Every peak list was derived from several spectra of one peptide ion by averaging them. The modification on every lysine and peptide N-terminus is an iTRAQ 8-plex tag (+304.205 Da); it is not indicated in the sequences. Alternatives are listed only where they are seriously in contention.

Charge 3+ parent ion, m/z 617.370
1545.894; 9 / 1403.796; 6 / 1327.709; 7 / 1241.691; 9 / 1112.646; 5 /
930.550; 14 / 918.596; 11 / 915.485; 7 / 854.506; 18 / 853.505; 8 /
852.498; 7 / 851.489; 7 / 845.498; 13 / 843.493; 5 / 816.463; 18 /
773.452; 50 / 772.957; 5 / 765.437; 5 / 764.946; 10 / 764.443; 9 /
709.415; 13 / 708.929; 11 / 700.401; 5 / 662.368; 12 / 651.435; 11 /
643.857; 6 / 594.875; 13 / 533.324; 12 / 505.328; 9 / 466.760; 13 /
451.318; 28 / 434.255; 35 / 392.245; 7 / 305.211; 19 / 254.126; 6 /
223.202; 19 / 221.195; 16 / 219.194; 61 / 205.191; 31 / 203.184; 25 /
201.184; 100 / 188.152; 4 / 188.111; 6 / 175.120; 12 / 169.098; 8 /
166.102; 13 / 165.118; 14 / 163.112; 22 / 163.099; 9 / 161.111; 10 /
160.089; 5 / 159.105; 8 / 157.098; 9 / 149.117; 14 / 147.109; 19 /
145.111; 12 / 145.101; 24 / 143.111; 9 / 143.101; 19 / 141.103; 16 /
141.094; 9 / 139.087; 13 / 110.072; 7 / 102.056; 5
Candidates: {"EVENRPAVSLK": "near certain"}
Formula: C67[13C]14H140N22[15N]2O24
Intensity explained: 21%
Bond coverage: 7 of 10
Order taken from the database: N4-R5, P6-V8
Peak identities: 451.318 y1 +K, 651.435 y3 +SL, 918.596 y6 +PAV, 594.875 y8²⁺ +NR, 708.929 y10²⁺ +VE, 434.255 b1 +E, 533.324 b2 +V, 662.368 b3 +E, 466.760 b5²⁺ +NR, 643.857 b9²⁺, 700.401 b10²⁺ +L, 915.485 b5-NH3, 505.328 a2, 102.056 Imm-E, 305.211 cleaved tag

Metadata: Taxonomy: Escherichia coli. The fragments were produced by HCD.